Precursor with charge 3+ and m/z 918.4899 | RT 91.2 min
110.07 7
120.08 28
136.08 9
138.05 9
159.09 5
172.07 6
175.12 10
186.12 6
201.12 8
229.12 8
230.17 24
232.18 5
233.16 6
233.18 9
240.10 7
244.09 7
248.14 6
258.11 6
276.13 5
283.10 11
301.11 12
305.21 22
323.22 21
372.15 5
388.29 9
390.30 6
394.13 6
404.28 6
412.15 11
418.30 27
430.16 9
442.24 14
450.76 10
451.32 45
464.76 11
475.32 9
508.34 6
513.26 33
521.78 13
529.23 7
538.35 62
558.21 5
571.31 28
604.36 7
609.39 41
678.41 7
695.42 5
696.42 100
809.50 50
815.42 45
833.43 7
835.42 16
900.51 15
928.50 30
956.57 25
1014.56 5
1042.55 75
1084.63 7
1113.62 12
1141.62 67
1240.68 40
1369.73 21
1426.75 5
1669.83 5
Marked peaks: 451.32 y1 | 538.35 y2 | 609.39 y3 | 696.42 y4 | 809.50 y5 | 956.57 y6 | 1084.63 y7 | 418.30 b1 | 475.32 b2 | 604.36 b3 | 815.42 b5 | 928.50 b6 | 1042.55 b7 | 1141.62 b8 | 1240.68 b9 | 1369.73 b10 | 1426.75 b11 | 1669.83 b13 | 678.41 y4-H2O | 390.30 a1 | 900.51 a6 | 1014.56 a7 | 1113.62 a8 | 172.07 int. GN | 201.12 int. IS | 229.12 int. VE | 240.10 int. EQ-H2O | 244.09 int. NE | 248.14 int. QF-CO | 258.11 int. EQ | 276.13 int. QF | 283.10 int. EGN-H2O | 301.11 int. EGN | 372.15 int. NEQ | 430.16 int. EGNE | 120.08 imm F | 305.21 tag ion
Shortlist:
1) [+304.2071]-LGED[-18.0106]NINVVEGNEQFISASK[+304.2071] - 85%
2) anything else - 15%
Modified residues: a TMTpro tag on the N-terminus, dehydration on D4 and a TMTpro tag on K20
Calculated monoisotopic mass: 2752.4529 Da
From protein: Serine protease 1 (PRSS1, P00760)
Position in protein: 73-92
Taxon: Bos taurus
Order not shown by the fragments: D4-N5, N12-E13

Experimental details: The sample was sourced from Homo sapiens. Digest: trypsin. Spectra from Orbitrap Exploris 480, fragmentation method HCD.